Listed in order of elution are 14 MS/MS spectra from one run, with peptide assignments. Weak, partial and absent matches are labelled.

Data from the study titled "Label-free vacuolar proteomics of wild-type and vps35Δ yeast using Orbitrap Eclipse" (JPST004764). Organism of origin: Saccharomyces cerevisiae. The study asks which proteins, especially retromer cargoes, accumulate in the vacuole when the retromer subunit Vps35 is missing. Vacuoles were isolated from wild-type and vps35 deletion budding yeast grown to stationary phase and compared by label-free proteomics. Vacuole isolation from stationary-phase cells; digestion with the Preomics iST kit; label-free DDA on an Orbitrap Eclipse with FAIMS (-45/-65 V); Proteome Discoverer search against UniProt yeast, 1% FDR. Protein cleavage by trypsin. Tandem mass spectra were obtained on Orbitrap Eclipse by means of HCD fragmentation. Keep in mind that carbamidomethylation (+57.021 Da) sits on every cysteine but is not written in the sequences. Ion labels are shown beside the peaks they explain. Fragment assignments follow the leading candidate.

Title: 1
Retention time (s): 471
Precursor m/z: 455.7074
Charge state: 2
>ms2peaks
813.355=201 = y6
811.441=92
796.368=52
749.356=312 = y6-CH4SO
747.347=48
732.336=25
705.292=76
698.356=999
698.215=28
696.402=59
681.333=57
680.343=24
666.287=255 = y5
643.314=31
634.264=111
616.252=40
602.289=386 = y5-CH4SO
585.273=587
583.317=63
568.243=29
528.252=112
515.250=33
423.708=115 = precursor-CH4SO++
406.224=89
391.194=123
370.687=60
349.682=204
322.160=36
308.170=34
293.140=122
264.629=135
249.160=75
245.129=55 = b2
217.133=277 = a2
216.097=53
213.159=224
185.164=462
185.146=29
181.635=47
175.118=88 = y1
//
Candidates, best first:
1. PFSEQM[+15.9949]R, probability 0.75

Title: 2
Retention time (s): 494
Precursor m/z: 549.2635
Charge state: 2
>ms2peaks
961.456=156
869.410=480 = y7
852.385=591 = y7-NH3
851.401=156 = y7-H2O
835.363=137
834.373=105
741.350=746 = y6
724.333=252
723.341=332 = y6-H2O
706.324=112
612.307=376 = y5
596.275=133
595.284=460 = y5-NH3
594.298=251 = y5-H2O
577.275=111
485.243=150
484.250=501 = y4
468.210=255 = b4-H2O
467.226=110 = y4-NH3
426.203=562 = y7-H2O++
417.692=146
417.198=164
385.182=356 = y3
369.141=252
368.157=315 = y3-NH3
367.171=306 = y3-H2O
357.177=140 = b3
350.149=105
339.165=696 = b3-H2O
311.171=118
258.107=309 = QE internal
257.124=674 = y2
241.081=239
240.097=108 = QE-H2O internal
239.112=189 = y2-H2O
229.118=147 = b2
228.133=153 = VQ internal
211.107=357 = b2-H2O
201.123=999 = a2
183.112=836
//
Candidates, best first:
1. EVQEQVQHT, probability 0.99

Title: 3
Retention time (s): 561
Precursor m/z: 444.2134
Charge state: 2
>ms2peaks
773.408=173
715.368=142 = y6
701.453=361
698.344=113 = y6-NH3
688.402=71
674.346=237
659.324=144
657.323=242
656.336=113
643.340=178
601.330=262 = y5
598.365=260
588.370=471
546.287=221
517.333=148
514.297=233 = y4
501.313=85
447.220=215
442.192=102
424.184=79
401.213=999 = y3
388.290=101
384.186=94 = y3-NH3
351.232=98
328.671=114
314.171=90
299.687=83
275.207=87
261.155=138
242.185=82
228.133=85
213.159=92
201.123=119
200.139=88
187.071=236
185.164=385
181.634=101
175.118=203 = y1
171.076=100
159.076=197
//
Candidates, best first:
1. GDNSLPER, probability 0.99

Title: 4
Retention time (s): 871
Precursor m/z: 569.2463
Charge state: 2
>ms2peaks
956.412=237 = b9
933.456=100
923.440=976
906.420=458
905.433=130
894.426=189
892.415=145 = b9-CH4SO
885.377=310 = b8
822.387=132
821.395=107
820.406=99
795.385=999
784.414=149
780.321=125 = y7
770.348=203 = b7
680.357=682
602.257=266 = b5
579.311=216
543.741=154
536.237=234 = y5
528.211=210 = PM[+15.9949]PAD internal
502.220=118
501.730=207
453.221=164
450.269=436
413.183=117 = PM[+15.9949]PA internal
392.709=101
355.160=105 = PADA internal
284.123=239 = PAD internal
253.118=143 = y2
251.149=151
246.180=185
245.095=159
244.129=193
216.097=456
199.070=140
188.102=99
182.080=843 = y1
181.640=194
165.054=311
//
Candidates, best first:
1. DNKPM[+15.9949]PADAY, probability 0.99

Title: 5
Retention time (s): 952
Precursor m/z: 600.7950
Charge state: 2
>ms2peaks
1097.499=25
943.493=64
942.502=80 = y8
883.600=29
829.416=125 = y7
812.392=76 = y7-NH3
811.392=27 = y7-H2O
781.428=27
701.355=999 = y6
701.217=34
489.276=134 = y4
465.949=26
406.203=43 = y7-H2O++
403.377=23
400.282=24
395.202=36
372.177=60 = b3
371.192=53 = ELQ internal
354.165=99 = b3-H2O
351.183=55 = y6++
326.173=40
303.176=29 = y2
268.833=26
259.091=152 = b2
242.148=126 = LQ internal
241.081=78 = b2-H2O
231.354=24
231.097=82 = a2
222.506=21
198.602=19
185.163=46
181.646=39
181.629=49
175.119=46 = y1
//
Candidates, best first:
1. EELQPDSVQR, probability 0.99

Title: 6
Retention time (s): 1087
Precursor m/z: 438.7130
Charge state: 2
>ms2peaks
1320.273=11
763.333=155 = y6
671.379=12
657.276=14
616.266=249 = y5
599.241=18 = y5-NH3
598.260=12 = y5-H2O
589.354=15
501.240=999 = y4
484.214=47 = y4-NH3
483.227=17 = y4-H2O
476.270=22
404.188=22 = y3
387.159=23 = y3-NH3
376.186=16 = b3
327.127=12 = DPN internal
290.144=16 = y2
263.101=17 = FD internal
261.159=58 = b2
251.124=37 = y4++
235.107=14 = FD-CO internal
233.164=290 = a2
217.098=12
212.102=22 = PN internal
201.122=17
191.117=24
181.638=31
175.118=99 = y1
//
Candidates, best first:
1. LFDPNDR, probability 0.99

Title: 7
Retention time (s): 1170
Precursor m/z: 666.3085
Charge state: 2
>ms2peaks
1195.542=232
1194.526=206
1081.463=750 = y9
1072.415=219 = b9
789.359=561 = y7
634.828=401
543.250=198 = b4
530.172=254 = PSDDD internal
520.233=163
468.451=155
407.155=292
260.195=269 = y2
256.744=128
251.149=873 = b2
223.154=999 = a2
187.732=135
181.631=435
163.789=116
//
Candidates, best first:
1. HIYEPSDDDLK, probability 0.75

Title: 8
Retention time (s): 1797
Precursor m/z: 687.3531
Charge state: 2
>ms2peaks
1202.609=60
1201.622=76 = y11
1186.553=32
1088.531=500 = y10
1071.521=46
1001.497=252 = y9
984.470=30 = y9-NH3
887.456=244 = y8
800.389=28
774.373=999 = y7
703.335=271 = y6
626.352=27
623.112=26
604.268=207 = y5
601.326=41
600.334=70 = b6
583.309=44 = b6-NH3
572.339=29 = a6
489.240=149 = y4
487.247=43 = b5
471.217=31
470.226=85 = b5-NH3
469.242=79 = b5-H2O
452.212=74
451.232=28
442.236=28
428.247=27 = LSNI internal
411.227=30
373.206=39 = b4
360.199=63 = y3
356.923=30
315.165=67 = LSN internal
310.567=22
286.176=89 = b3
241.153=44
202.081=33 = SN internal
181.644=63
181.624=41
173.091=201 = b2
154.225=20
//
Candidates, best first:
1. TALSNIAVDEANR, probability 0.99

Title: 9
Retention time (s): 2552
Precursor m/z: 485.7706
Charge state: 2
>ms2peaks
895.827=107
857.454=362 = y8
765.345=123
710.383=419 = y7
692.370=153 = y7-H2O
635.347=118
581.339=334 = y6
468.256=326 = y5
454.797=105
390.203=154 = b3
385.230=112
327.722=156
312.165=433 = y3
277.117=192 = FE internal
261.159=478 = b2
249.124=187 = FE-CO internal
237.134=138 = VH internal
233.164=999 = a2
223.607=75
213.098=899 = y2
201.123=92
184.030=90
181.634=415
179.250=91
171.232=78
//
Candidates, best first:
1. IFEIGVVHG, probability 0.99

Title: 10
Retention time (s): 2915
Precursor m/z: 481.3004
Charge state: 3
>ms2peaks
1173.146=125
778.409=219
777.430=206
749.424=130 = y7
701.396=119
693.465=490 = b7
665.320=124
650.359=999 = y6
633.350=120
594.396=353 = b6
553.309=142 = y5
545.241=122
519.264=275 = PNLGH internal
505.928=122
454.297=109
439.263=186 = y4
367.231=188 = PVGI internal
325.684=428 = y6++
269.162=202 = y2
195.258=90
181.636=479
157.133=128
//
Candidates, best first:
1. VKPVGIVVPNLGHL, probability 0.90

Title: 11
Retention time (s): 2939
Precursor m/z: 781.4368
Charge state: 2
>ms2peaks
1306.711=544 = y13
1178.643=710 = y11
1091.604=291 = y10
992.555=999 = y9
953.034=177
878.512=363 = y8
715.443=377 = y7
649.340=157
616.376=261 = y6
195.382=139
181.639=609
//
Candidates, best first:
1. AAIGASVNYVTGVIAR, probability 0.90

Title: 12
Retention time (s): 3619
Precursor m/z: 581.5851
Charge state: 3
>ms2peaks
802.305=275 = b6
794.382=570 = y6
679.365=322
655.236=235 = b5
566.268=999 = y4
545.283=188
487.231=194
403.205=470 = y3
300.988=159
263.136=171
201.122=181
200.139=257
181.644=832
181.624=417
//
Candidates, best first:
1. YFDNDFFDLYNNR, probability 0.99

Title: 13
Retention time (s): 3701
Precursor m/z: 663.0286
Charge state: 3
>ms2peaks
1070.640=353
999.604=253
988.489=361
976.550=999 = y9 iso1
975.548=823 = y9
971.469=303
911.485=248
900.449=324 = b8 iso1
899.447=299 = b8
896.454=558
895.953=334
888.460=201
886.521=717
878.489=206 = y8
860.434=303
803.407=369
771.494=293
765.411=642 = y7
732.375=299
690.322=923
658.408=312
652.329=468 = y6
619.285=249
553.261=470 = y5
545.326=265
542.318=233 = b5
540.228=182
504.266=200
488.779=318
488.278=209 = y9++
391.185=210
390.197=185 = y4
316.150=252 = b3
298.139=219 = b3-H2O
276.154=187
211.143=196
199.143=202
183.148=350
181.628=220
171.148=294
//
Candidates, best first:
1. VTDLLNQDLPILVYAGDK, probability 0.99

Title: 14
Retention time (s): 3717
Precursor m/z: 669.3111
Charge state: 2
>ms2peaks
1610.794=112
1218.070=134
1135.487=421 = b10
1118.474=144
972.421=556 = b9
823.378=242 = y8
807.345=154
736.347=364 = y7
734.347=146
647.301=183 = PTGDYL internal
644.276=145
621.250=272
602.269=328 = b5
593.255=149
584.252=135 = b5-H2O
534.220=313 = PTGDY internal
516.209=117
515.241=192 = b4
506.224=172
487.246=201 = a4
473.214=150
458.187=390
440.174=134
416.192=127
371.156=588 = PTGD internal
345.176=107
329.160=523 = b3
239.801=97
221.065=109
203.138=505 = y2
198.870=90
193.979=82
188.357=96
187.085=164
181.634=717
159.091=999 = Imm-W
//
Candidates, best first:
1. AAWWSPTGDYLA, probability 0.90